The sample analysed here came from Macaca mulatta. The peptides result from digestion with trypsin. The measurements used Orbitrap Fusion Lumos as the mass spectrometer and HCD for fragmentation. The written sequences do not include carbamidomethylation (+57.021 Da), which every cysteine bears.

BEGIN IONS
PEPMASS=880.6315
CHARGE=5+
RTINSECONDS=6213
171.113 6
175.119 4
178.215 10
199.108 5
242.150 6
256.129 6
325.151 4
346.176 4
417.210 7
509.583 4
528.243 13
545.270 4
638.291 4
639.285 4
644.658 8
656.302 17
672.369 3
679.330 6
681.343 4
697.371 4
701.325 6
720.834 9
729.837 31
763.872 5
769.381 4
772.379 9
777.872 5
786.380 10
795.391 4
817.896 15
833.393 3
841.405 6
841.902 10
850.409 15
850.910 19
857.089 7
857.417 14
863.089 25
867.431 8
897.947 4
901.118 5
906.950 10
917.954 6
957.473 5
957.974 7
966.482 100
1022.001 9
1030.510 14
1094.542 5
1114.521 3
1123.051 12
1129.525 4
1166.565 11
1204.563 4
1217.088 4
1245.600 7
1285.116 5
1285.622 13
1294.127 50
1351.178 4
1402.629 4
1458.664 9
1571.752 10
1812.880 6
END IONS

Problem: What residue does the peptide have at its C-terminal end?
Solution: Arginine, i.e. R.

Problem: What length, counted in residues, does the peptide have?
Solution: 40 residues in total.

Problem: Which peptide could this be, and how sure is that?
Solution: TPFITHPGYDTGNGIQLPGTSGQQPTVGQQMIFEEHGFRR
Estimated confidence: almost certain
Other possibilities: -

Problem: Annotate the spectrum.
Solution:
mz,ion
171.113,a2
175.119,y1
199.108,b2
242.150,IQ internal
256.129,PGT internal
346.176,b3
528.243,PGTSGQ internal
644.658,y16^3
672.369,y5
697.371,b6
701.325,b13^2
720.834,b14-H2O^2
729.837,b14^2
777.872,b15-NH3^2
786.380,b15^2
817.896,y13^2
841.405,b16-H2O^2
841.902,b16-NH3^2
850.409,b16^2
850.910,b16^2 13C
863.089,y23^3
867.431,y14^2
897.947,b17-H2O^2
906.950,b17^2
917.954,y15^2
957.473,y16-H2O^2
957.974,y16-NH3^2
966.482,y16^2
1022.001,y17-NH3^2
1030.510,y17^2
1094.542,y18^2
1123.051,y19^2
1129.525,b10
1166.565,y20^2
1217.088,y21^2
1245.600,y22^2
1285.116,y23-H2O^2
1285.622,y23-NH3^2
1294.127,y23^2
1458.664,b14
1571.752,b15
1812.880,b17